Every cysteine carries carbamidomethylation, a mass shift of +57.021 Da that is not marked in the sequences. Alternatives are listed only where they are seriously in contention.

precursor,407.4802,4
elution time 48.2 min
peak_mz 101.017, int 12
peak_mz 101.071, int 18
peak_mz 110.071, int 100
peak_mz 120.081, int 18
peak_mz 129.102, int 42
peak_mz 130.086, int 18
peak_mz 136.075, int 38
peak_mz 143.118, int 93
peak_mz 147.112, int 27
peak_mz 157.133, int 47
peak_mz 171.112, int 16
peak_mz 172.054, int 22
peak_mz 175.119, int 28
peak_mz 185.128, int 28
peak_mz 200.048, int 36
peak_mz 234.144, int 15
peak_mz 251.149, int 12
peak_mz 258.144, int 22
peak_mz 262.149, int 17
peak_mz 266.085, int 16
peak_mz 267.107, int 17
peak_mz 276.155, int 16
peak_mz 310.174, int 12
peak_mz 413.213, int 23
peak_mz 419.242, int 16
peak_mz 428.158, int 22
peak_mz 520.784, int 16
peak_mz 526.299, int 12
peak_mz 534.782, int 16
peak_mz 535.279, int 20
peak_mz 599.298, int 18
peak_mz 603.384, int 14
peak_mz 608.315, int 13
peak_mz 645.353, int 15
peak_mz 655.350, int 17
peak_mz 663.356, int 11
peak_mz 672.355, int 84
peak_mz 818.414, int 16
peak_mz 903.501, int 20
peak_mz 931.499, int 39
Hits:
1) IAVGAARGLEYLHEK: very high
Precursor error: +1.7 ppm
Share of listed intensity explained: 58%
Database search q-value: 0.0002
Stretches of unproven order: I1-A2, G4-Y11
Fragment ions:
peak_mz 101.017, int 12, assignment n/a
peak_mz 101.071, int 18, assignment n/a
peak_mz 110.071, int 100, assignment imm H
peak_mz 120.081, int 18, assignment n/a
peak_mz 129.102, int 42, assignment y1-H2O+
peak_mz 130.086, int 18, assignment y1-NH3+
peak_mz 136.075, int 38, assignment imm Y
peak_mz 143.118, int 93, assignment internal AV-CO
peak_mz 147.112, int 27, assignment y1+
peak_mz 157.133, int 47, assignment a2+
peak_mz 171.112, int 16, assignment internal AV
peak_mz 172.054, int 22, assignment n/a
peak_mz 175.119, int 28, assignment n/a
peak_mz 185.128, int 28, assignment b2+
peak_mz 200.048, int 36, assignment n/a
peak_mz 234.144, int 15, assignment n/a
peak_mz 251.149, int 12, assignment internal LH
peak_mz 258.144, int 22, assignment y2-H2O+
peak_mz 262.149, int 17, assignment n/a
peak_mz 266.085, int 16, assignment n/a
peak_mz 267.107, int 17, assignment internal HE
peak_mz 276.155, int 16, assignment y2+
peak_mz 310.174, int 12, assignment n/a
peak_mz 413.213, int 23, assignment y3+
peak_mz 419.242, int 16, assignment n/a
peak_mz 428.158, int 22, assignment n/a
peak_mz 520.784, int 16, assignment n/a
peak_mz 526.299, int 12, assignment y4+
peak_mz 534.782, int 16, assignment n/a
peak_mz 535.279, int 20, assignment n/a
peak_mz 599.298, int 18, assignment n/a
peak_mz 603.384, int 14, assignment n/a
peak_mz 608.315, int 13, assignment n/a
peak_mz 645.353, int 15, assignment n/a
peak_mz 655.350, int 17, assignment n/a
peak_mz 663.356, int 11, assignment y12-H2O++
peak_mz 672.355, int 84, assignment y12++
peak_mz 818.414, int 16, assignment n/a
peak_mz 903.501, int 20, assignment n/a
peak_mz 931.499, int 39, assignment n/a

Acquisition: Proteins were subjected to digestion with trypsin. MS instrument: Q Exactive HF | fragmentation: HCD.